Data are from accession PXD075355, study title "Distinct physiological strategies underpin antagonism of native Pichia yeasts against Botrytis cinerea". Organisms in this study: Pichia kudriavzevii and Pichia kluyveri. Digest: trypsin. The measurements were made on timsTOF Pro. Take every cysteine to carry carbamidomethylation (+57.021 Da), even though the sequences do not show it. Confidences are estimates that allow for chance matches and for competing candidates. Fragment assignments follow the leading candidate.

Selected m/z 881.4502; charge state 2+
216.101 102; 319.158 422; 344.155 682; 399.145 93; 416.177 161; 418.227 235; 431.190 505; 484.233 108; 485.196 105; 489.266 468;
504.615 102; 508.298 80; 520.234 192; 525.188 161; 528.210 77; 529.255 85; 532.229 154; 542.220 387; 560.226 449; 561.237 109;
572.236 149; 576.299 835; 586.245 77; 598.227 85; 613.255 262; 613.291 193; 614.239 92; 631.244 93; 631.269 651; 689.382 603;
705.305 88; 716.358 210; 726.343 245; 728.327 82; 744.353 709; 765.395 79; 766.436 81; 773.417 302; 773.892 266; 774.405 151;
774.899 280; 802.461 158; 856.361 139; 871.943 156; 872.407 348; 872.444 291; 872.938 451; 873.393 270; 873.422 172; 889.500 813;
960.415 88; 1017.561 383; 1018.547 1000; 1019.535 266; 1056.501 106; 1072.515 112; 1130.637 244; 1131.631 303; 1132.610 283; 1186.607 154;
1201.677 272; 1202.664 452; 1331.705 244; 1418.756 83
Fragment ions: 319.158 y3; 418.227 y4; 489.266 y5; 576.299 y6; 689.382 y7; 802.461 y8; 889.500 y9; 1018.547 y10; 1131.631 y11; 1202.664 y12; 1331.705 y13; 1418.756 y14; 773.892 y15++; 216.101 b2; 344.155 b3; 431.190 b4; 560.226 b5; 631.269 b6; 744.353 b7; 873.393 b8; 960.415 b9; 1186.607 b11; 765.395 y15-NH3++; 542.220 b5-H2O; 613.255 b6-H2O; 614.239 b6-NH3; 726.343 b7-H2O; 856.361 b8-NH3; 1056.501 b10-NH3; 716.358 a7; 872.444 p-H2O++; 872.938 p-NH3++; 416.177 int QSEA
Possible identities: {"SQQSEAIQ(deam)SIISAVGDK": "probable, 95%"}
Modified residues: deamidation on Q8 | Elemental formula: C73H124N20O30 | Precursor error: +3.8 ppm | Share of listed intensity explained: 70% | Cleavages seen: 13 of 16 | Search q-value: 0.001 | Protein: Family 17 glucosidase (DAPK24_011170, A0AAV5R0K2) | Order taken from the database: S1-Q2, G15-K17